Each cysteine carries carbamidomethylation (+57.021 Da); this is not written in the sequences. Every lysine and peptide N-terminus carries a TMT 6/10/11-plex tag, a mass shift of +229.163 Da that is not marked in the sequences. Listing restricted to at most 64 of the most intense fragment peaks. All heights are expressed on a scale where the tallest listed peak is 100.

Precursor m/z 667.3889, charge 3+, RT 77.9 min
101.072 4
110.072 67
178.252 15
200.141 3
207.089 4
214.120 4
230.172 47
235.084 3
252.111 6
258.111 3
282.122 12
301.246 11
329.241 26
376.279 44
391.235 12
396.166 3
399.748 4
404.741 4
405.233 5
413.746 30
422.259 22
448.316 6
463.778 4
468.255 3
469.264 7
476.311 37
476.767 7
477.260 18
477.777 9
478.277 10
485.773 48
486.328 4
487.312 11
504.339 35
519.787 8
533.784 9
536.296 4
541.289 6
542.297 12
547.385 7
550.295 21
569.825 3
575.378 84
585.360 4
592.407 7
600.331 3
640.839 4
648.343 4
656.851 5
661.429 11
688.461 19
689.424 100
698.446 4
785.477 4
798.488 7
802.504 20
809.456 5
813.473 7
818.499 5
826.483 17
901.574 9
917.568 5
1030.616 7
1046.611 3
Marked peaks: no assignments
Best candidate: no peptide assigned
Measured neutral mass: 1999.145 Da

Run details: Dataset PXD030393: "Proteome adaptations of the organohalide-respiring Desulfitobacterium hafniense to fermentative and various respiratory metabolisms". Sample origin: Desulfitobacterium hafniense DCB-2. The peptides come from proteins digested with trypsin. Acquisition: HCD on Orbitrap Fusion Lumos.